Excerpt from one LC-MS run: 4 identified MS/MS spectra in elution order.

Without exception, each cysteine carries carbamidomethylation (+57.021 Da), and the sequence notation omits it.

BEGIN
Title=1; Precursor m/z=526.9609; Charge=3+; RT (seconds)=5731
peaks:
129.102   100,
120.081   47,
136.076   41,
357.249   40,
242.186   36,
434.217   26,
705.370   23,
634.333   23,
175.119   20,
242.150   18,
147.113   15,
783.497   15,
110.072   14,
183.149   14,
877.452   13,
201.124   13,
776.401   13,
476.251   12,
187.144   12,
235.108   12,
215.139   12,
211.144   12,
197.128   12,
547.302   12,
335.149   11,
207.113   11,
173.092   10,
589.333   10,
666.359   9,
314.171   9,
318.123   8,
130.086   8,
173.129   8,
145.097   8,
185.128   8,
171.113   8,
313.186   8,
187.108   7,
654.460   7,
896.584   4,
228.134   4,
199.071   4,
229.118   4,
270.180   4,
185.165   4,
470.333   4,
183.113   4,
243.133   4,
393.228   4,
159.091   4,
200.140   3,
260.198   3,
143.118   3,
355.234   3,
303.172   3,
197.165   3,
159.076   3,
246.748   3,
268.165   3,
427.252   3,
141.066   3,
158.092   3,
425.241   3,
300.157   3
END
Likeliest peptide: YAIQLITAASLVCR
Certainty: almost certain
Fragment annotation: 175.119 (y1); 335.149 (y2); 434.217 (y3); 547.302 (y4); 634.333 (y5); 705.370 (y6); 776.401 (y7); 877.452 (y8); 235.108 (b2); 476.251 (b4); 589.333 (b5); 158.092 (y1-NH3); 318.123 (y2-NH3); 207.113 (a2); 313.186 (AIQ internal); 355.234 (IQL internal); 136.076 (immonium Y)

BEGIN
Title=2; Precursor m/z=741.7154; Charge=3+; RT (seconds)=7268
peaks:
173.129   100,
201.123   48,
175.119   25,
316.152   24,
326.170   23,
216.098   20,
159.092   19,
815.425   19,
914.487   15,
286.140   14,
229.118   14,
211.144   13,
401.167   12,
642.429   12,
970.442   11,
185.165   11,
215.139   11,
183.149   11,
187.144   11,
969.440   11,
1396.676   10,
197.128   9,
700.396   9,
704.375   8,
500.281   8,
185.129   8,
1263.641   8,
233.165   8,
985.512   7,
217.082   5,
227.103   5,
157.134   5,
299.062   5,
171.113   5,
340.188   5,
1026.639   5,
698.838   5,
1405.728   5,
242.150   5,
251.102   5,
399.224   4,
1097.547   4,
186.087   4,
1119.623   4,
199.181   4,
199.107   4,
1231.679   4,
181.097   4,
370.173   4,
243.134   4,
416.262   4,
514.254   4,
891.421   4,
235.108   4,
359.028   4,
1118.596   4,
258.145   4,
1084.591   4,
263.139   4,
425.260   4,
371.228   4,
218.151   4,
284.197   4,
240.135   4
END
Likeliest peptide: SLDLDGIIAEVKAQYEEMAK
Certainty: highly likely
Fragment annotation: 218.151 (y2); 969.440 (y8); 1097.547 (y9); 1396.676 (y12); 698.838 (y12²⁺); 201.123 (b2); 316.152 (b3); 173.129 (a2); 284.197 (GII internal); 286.140 (LDG internal); 399.224 (LDGI internal); 401.167 (DLDG internal); 970.442 (y8 M+1)

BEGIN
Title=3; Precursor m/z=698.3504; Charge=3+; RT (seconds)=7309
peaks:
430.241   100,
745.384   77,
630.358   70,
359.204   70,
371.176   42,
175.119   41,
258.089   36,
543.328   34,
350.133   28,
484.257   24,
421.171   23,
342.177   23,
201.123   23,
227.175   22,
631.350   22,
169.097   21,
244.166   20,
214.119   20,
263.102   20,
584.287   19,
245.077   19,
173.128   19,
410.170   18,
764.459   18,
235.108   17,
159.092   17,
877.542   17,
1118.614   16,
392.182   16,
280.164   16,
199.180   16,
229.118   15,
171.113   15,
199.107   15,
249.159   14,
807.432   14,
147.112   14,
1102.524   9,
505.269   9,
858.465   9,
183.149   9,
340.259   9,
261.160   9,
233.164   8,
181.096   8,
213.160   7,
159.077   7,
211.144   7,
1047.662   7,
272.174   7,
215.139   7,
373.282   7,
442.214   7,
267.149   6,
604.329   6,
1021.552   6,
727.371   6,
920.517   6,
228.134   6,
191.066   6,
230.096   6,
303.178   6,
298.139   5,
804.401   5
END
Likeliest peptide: AAAPCIIFFDELDSLAPSR
Certainty: almost certain
Fragment annotation: 175.119 (y1); 359.204 (y3); 430.241 (y4); 543.328 (y5); 630.358 (y6); 745.384 (y7); 858.465 (y8); 214.119 (b3); 584.287 (b6); 342.177 (y3-NH3); 727.371 (y7-H2O); 371.176 (PCI internal); 410.170 (FFD internal); 442.214 (APCI internal); 484.257 (PCII internal)

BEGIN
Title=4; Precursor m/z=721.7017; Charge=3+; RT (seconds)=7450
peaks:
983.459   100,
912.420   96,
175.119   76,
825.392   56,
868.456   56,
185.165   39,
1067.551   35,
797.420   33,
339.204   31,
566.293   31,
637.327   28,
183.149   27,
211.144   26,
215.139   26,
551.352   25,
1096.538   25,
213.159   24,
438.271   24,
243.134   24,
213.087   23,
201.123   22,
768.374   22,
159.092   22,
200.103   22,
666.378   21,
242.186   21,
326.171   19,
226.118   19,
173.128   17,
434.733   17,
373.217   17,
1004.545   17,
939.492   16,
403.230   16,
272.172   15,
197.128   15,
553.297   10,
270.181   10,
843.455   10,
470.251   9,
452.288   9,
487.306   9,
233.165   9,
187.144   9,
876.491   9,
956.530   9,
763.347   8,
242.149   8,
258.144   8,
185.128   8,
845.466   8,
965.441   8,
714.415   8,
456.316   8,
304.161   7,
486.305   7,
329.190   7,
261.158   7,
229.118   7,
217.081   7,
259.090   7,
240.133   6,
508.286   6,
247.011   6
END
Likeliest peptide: LPQLVDMAAQIASGMAYVER
Certainty: almost certain
Fragment annotation: 175.119 (y1); 304.161 (y2); 403.230 (y3); 566.293 (y4); 637.327 (y5); 768.374 (y6); 825.392 (y7); 912.420 (y8); 983.459 (y9); 1096.538 (y10); 211.144 (b2); 339.204 (b3); 452.288 (b4); 551.352 (b5); 666.378 (b6); 797.420 (b7); 868.456 (b8); 939.492 (b9); 1067.551 (b10); 965.441 (y9-H2O); 183.149 (a2); 185.128 (IA internal); 185.165 (LV-CO internal); 200.103 (AQ internal); 201.123 (VE-CO internal); 213.159 (LV internal); 226.118 (PQ internal); 229.118 (VE internal); 242.149 (QL internal); 438.271 (PQLV internal); 553.297 (PQLVD internal)

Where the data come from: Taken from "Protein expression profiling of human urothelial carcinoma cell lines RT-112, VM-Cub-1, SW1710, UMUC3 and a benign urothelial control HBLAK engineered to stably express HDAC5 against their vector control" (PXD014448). Sample species: Homo sapiens. Cells lysed in urea/thiourea/CHAPS buffer, proteins stacked in acrylamide gel, in-gel trypsin digestion; label-free LC-MS on Ultimate 3000 RSLC with 2 h gradient and Q Exactive Plus, data-dependent top10; MaxQuant LFQ. The sample: strain: RT-112; material: cultured cells; genotype: empty vector control; health: urothelial carcinoma; medium: DMEM GlutaMAX with 10% fetal calf serum. Proteolysis: trypsin. The fragments were produced by HCD.